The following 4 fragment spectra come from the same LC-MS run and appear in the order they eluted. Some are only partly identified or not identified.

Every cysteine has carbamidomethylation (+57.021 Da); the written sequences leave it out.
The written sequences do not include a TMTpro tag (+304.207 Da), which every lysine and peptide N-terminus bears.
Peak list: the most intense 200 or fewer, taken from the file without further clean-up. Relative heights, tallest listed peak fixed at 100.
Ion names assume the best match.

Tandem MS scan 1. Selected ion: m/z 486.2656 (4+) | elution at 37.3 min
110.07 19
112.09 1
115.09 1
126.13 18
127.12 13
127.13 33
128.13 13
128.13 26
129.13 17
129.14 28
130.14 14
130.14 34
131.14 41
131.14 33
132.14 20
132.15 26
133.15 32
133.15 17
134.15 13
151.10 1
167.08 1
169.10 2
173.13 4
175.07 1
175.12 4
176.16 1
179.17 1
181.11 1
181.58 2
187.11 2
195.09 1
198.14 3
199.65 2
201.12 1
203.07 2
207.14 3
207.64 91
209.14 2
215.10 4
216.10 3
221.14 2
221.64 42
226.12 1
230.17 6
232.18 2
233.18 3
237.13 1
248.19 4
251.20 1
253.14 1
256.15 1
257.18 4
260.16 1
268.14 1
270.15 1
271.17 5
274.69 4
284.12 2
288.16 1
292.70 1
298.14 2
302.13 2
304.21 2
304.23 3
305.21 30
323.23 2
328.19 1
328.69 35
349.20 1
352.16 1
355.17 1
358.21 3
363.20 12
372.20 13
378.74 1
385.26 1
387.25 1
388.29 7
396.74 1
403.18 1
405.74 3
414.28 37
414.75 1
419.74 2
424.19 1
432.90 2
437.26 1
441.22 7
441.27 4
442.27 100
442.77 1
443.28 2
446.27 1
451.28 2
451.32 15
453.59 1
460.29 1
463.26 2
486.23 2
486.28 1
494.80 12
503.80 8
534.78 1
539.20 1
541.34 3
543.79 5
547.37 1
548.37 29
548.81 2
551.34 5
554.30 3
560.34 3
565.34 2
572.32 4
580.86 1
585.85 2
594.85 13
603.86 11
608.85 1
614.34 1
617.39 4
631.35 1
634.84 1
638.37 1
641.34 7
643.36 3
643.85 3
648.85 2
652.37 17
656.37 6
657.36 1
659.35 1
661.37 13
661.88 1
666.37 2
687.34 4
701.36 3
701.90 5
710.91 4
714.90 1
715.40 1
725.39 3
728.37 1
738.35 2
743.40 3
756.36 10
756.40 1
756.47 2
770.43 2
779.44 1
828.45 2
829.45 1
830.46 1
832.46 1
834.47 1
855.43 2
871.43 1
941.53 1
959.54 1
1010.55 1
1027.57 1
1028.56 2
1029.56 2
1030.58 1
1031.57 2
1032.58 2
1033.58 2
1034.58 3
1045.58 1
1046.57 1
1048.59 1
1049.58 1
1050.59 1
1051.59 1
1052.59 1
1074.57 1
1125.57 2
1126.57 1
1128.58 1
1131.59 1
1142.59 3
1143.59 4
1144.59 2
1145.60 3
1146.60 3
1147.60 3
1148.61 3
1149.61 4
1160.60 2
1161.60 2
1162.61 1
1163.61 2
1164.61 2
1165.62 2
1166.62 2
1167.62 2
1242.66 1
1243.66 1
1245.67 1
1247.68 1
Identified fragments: 451.32 = y1+, 548.37 = y2+, 274.69 = y2++, 543.79 = y6++, 643.85 = y8++, 701.36 = y9++, 442.27 = b1+, 221.64 = b1++, 541.34 = b2+, 271.17 = b2++, 656.37 = b3+, 328.69 = b3++, 743.40 = b4+, 372.20 = b4++, 614.34 = b8++, 617.39 = y3-H3PO4+, 387.25 = y4-H3PO4++, 451.28 = y5-H3PO4++, 494.80 = y6-H3PO4++, 534.78 = y6-H2O++, 551.34 = y7-H3PO4++, 594.85 = y8-H3PO4++, 634.84 = y8-H2O++, 652.37 = y9-H3PO4++, 701.90 = y10-H3PO4++, 725.39 = b4-H2O+, 363.20 = b4-H2O++, 419.74 = b5-H2O++, 463.26 = b6-H2O++, 648.85 = b9-H3PO4++, 414.28 = a1+, 715.40 = a4+, 173.13 = int SL-CO, 175.07 = int DS-CO, 187.11 = int VD-CO, 201.12 = int SL, 203.07 = int DS, 215.10 = int VD, 216.10 = int SQ, 270.15 = int SLS-H2O, 284.12 = int VDS-H2O, 288.16 = int SLS, 302.13 = int VDS, 403.18 = int DSLS, 539.20 = int SQRS(ph), 110.07 = imm H, 112.09 = imm R-NH3, 305.21 = intact tag, 126.13 = reporter ion, 127.12 = reporter ion, 127.13 = reporter ion, 128.13 = reporter ion, 128.13 = reporter ion, 129.13 = reporter ion, 129.14 = reporter ion, 130.14 = reporter ion, 130.14 = reporter ion, 131.14 = reporter ion, 131.14 = reporter ion, 132.14 = reporter ion, 132.15 = reporter ion, 133.15 = reporter ion, 133.15 = reporter ion, 134.15 = reporter ion, 443.28 = b1+ iso1
Candidate: HVDSLSQRS(ph)PK, probability 0.75; else HVDSLS(ph)QRSPK, probability 0.20

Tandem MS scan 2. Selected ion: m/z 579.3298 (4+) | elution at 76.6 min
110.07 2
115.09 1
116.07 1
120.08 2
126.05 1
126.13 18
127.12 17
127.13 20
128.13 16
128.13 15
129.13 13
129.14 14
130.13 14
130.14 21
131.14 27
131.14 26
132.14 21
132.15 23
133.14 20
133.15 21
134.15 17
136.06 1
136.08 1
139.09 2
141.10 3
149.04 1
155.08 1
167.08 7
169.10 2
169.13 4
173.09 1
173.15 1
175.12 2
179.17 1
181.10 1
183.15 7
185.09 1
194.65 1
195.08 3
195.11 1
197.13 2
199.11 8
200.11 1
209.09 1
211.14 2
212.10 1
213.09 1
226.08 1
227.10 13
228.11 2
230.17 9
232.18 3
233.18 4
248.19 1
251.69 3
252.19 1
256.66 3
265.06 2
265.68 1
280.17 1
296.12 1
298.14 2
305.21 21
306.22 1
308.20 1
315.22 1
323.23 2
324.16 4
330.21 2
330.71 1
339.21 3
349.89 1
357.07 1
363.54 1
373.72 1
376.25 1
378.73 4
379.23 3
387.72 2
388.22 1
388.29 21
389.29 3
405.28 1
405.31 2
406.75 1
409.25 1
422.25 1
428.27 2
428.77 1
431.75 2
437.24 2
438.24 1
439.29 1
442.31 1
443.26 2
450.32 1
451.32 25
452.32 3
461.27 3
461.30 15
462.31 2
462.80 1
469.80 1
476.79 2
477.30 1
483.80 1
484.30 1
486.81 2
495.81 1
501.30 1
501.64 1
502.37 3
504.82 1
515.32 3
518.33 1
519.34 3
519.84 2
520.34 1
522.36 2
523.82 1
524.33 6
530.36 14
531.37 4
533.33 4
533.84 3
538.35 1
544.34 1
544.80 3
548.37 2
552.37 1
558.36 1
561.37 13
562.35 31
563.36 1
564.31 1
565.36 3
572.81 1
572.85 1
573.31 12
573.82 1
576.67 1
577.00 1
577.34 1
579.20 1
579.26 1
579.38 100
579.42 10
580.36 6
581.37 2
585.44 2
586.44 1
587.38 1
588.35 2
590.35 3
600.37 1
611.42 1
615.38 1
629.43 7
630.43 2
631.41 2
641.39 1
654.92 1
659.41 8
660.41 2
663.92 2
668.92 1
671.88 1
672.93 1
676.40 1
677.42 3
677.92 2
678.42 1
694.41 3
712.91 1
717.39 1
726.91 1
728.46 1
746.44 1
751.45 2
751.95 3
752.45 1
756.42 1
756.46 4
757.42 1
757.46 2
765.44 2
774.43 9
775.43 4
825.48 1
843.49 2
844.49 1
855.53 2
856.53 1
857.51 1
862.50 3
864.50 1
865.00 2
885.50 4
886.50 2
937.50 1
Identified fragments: 451.32 = y1+, 565.36 = y2+, 694.41 = y3+, 765.44 = y4+, 862.50 = y5+, 431.75 = y5++, 544.80 = b4++, 573.31 = b5++, 726.91 = b8++, 676.40 = y3-H2O+, 461.27 = b2-H3PO4+, 495.81 = b4-H3PO4++, 524.33 = b5-H3PO4++, 564.31 = b5-H2O++, 572.85 = b6-H3PO4++, 305.21 = intact tag, 126.13 = reporter ion, 127.12 = reporter ion, 127.13 = reporter ion, 128.13 = reporter ion, 128.13 = reporter ion, 129.13 = reporter ion, 129.14 = reporter ion, 130.13 = reporter ion, 130.14 = reporter ion, 131.14 = reporter ion, 131.14 = reporter ion, 132.14 = reporter ion, 132.15 = reporter ion, 133.14 = reporter ion, 133.15 = reporter ion, 134.15 = reporter ion, 306.22 = intact tag iso1, 452.32 = y1+ iso1, 573.82 = b5++ iso1
Candidate: SS(ph)PKGPPLPAENK, probability 0.90; else S(ph)SPKGPPLPAENK, probability 0.10

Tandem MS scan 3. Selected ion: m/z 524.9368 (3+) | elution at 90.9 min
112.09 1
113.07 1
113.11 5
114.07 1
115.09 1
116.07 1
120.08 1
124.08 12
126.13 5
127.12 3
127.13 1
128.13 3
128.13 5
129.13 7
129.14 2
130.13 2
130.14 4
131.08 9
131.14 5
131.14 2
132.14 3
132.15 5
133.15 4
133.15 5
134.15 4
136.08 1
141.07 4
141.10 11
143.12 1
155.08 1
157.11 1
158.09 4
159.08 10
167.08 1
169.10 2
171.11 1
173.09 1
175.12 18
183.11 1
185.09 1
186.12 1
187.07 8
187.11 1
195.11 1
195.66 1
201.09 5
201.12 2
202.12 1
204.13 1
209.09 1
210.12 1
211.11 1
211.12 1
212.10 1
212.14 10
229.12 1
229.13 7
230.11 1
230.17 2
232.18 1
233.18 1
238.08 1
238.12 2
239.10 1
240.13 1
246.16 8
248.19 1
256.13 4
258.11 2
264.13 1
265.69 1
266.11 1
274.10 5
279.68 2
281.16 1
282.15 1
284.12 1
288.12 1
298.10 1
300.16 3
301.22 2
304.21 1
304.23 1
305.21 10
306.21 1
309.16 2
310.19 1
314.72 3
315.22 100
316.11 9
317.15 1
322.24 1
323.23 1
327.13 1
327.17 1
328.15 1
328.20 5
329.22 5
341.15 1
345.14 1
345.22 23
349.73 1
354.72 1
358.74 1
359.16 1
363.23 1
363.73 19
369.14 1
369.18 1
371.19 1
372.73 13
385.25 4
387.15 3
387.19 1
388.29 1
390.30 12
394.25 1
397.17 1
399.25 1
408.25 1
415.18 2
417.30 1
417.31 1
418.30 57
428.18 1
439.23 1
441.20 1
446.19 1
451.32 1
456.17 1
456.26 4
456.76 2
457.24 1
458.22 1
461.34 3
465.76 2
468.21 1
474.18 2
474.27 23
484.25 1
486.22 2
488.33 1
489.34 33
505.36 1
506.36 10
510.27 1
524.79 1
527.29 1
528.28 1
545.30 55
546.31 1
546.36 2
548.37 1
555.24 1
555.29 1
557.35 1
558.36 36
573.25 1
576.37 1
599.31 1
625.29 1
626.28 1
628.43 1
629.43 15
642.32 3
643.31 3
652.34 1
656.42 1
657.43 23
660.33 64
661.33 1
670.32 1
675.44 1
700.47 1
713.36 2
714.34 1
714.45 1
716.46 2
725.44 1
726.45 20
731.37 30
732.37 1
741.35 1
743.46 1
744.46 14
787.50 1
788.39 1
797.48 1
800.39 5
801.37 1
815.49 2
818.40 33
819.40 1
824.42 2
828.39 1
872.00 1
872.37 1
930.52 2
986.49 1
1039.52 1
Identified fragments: 175.12 = y1+, 246.16 = y2+, 345.22 = y3+, 474.27 = y4+, 545.30 = y5+, 660.33 = y6+, 731.37 = y7+, 818.40 = y8+, 418.30 = b1+, 489.34 = b2+, 157.11 = y1-H2O+, 158.09 = y1-NH3+, 229.13 = y2-NH3+, 328.20 = y3-NH3+, 456.26 = y4-H2O+, 457.24 = y4-NH3+, 527.29 = y5-H2O+, 528.28 = y5-NH3+, 642.32 = y6-H2O+, 643.31 = y6-NH3+, 713.36 = y7-H2O+, 714.34 = y7-NH3+, 800.39 = y8-H2O+, 801.37 = y8-NH3+, 986.49 = y10-H3PO4+, 558.36 = b3-H3PO4+, 657.43 = b4-H3PO4+, 744.46 = b5-H3PO4+, 824.42 = b5-H2O+, 815.49 = b6-H3PO4+, 930.52 = b7-H3PO4+, 390.30 = a1+, 461.34 = a2+, 131.08 = int SA-CO, 141.07 = int SA-H2O, 143.12 = int VA-CO, 159.08 = int SA, 169.10 = int VS-H2O, 171.11 = int VA, 173.09 = int AE-CO, 187.07 = int AD, 187.11 = int VS, 201.09 = int AE, 201.12 = int EV-CO, 211.11 = int EV-H2O, 229.12 = int EV, 258.11 = int ADA, 274.10 = int SAD, 282.15 = int AEV-H2O, 298.10 = int DAE-H2O, 300.16 = int AEV, 316.11 = int DAE, 345.14 = int SADA, 371.19 = int AEVA, 387.15 = int ADAE, 415.18 = int DAEV, 112.09 = imm R-NH3, 305.21 = intact tag, 126.13 = reporter ion, 127.12 = reporter ion, 127.13 = reporter ion, 128.13 = reporter ion, 128.13 = reporter ion, 129.13 = reporter ion, 129.14 = reporter ion, 130.13 = reporter ion, 130.14 = reporter ion, 131.14 = reporter ion, 131.14 = reporter ion, 132.14 = reporter ion, 132.15 = reporter ion, 133.15 = reporter ion, 133.15 = reporter ion, 134.15 = reporter ion, 546.31 = y5+ iso1, 661.33 = y6+ iso1, 732.37 = y7+ iso1, 819.40 = y8+ iso1
Candidate: LAS(ph)VSADAEVAR, probability 0.99

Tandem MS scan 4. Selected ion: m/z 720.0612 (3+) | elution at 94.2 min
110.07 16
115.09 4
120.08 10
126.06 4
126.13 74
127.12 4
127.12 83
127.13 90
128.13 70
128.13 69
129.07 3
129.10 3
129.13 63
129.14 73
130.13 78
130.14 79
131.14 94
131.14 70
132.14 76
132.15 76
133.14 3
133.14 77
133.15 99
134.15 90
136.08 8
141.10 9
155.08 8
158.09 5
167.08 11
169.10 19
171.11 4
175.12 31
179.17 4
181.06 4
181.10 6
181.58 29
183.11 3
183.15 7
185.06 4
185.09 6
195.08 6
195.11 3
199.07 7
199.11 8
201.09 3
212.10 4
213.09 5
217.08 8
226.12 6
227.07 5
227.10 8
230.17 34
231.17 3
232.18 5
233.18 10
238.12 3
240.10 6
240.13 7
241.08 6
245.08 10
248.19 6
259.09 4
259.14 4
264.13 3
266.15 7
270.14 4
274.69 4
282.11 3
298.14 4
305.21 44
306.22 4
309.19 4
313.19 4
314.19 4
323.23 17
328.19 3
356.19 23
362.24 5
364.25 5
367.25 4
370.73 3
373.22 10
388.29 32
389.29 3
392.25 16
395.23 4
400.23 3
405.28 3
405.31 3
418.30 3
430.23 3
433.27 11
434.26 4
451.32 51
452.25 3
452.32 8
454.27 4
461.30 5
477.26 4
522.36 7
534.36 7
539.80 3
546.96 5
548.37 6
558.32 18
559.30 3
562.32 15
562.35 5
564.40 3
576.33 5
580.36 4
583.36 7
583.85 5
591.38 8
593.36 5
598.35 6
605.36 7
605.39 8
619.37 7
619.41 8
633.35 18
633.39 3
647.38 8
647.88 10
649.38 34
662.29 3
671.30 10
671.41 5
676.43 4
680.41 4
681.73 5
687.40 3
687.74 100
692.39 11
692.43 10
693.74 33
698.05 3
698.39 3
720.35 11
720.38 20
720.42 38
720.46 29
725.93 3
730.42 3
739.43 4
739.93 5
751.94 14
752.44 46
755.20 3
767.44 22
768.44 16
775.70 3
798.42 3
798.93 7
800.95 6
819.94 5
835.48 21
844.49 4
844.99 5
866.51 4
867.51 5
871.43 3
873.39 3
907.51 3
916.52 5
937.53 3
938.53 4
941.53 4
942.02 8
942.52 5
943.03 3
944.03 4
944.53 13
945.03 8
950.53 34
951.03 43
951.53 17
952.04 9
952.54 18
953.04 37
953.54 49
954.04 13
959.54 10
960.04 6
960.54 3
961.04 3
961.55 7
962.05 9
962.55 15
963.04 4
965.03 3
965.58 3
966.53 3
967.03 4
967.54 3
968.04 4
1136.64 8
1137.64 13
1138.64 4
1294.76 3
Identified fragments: 175.12 = y1+, 373.22 = y3+, 583.36 = y5+, 767.44 = y7+, 866.51 = y8+, 965.58 = y9+, 1136.64 = y11+, 751.94 = y14++, 392.25 = b1+, 158.09 = y1-NH3+, 259.14 = y2-NH3+, 356.19 = y3-NH3+, 558.32 = b3-H3PO4+, 647.38 = b10-H3PO4++, 739.43 = b12-H3PO4++, 844.49 = b14-H3PO4++, 364.25 = a1+, 461.30 = a2+, 687.40 = precursor-H3PO4+++, 305.21 = intact tag, 126.13 = reporter ion, 127.12 = reporter ion, 127.12 = reporter ion, 127.13 = reporter ion, 128.13 = reporter ion, 128.13 = reporter ion, 129.13 = reporter ion, 129.14 = reporter ion, 130.13 = reporter ion, 130.14 = reporter ion, 131.14 = reporter ion, 131.14 = reporter ion, 132.14 = reporter ion, 132.15 = reporter ion, 133.14 = reporter ion, 133.14 = reporter ion, 133.15 = reporter ion, 134.15 = reporter ion, 306.22 = intact tag iso1, 647.88 = b10-H3PO4++ iso1, 739.93 = b12-H3PO4++ iso1, 768.44 = y7+ iso1, 844.99 = b14-H3PO4++ iso1, 867.51 = y8+ iso1
Candidate: SPS(ph)PLRGNVVPSPLPTR, probability 0.90

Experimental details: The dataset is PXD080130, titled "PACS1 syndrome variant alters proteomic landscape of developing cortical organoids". Species: Homo sapiens. The sample: material: cortical organoids. Proteins were digested with trypsin. Which instrument and fragmentation? Orbitrap Fusion Lumos and HCD.